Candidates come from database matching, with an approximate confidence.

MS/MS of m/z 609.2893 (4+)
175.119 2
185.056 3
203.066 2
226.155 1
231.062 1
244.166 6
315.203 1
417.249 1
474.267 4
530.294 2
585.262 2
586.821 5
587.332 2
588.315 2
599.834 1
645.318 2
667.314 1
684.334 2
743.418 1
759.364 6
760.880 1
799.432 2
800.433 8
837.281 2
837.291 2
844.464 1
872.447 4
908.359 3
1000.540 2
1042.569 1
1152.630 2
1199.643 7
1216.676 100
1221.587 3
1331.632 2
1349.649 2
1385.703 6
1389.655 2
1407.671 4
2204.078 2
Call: unknown

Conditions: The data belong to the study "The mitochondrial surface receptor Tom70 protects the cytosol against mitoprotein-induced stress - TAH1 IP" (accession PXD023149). The specimen is from Saccharomyces cerevisiae. Sample conditions: material: cell lysate; extract: GFP-Trap immunoprecipitate. The protease used was trypsin. Measurements were performed with Q Exactive HF as the instrument. Processing: isotope clusters collapsed and converted to charge 1; other peaks left as measured.